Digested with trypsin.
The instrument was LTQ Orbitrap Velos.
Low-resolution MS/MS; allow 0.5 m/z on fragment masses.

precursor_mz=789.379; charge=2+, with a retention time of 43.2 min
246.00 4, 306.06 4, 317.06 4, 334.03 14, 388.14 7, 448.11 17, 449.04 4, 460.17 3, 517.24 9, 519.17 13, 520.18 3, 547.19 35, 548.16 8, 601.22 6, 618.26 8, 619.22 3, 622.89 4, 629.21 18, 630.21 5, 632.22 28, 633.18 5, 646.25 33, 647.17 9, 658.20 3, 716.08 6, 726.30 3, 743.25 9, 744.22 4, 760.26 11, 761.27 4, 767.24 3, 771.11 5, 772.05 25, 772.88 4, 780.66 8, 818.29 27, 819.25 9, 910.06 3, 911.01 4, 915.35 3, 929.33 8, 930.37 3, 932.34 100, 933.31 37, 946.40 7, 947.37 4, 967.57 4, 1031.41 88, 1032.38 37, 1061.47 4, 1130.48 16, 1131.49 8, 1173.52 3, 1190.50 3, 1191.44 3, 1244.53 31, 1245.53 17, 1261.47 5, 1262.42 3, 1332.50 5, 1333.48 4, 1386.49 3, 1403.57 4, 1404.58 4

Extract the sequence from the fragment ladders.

Precursor m/z 789.379 at 2+ works out to 1576.743 Da neutral mass.

y series (read from the C-terminus; start 19.018, water plus a proton):
y2 246.00: +226.98 = a gap that could be A + R, or K/Q + V, or L/I + N
y4 388.14: +142.14 = a mass that would fit A + A
y5 517.24: +129.10 = E
y6 632.22: +114.98 = D
y7 818.29: +186.07 = W
y8 932.34: +114.05 = N
y9 1031.41: +99.07 = V
y10 1130.48: +99.07 = V
y11 1244.53: +114.05 = N
How far from the last y ion to MH+? 333.22 = a gap that could be F + W, or M(+15.99) + W

Take a proton (1.007) as the start and read the b series from the N-terminus:
b2 334.03: +333.02 = a gap that could be F + W, or M(+15.99) + W
b3 448.11: +114.08 = N
b4 547.19: +99.08 = V
b5 646.25: +99.06 = V
b6 760.26: +114.01 = N
b7 946.40: +186.14 = W
b8 1061.47: +115.07 = D
b9 1190.50: +129.03 = E
b10 1261.47: +70.97 = A
b11 1332.50: +71.03 = A
b12 1403.57: +71.07 = A
MH+ - H2O - last b ion: 156.17 = R

Putting the steps together: <gap 333.02>NVVNWDEAAAR. This is not a full sequence.

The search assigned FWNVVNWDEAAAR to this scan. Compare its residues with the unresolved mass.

FW weighs 333.148, for the gap of 333.02.
Whole peptide: calculated 1576.742 Da, measured 1576.743.

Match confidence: secure, 99%
Peaks accounted for: 246.00 = y2 | 388.14 = y4 | 517.24 = y5 | 632.22 = y6 | 818.29 = y7 | 932.34 = y8 | 1031.41 = y9 | 1130.48 = y10 | 1244.53 = y11 | 622.89 = y11²⁺ | 334.03 = b2 | 448.11 = b3 | 547.19 = b4 | 646.25 = b5 | 760.26 = b6 | 946.40 = b7 | 1061.47 = b8 | 1190.50 = b9 | 1261.47 = b10 | 1332.50 = b11 | 1403.57 = b12 | 915.35 = y8-NH3 | 629.21 = b5-NH3 | 743.25 = b6-NH3 | 929.33 = b7-NH3 | 1173.52 = b9-NH3 | 1386.49 = b12-NH3 | 306.06 = a2 | 519.17 = a4 | 618.26 = a5 | 449.04 = b3 isotope | 548.16 = b4 isotope | 630.21 = b5-NH3 isotope | 633.18 = y6 isotope | 647.17 = b5 isotope | 744.22 = b6-NH3 isotope | 761.27 = b6 isotope | 819.25 = y7 isotope | 930.37 = b7-NH3 isotope | 933.31 = y8 isotope | 947.37 = b7 isotope | 1032.38 = y9 isotope | 1131.49 = y10 isotope | 1191.44 = b9 isotope | 1245.53 = y11 isotope | 1262.42 = b10 isotope | 1333.48 = b11 isotope | 1404.58 = b12 isotope